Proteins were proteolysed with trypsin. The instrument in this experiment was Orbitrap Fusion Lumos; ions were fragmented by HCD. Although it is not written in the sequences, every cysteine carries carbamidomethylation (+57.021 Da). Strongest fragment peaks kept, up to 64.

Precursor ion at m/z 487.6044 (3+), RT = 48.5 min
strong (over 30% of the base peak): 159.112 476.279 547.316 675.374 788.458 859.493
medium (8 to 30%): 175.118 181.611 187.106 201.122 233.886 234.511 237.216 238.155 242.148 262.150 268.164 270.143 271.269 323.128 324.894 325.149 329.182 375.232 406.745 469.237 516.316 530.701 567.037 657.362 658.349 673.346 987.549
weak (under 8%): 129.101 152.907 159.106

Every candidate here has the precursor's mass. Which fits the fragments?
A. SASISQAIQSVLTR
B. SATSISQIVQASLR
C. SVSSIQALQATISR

Option C: SVSSIQALQATISR.

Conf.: very strong, 99%
Explained peaks:
  159.112 a2
  175.118 y1
  187.106 b2
  201.122 internal SI
  242.148 internal IQ
  262.150 y2
  329.182 y6-H2O^2
  375.232 y3
  476.279 y4
  547.316 y5
  657.362 y6-H2O
  658.349 y6-NH3
  673.346 b7
  675.374 y6
  788.458 y7
  859.493 y8
  987.549 y9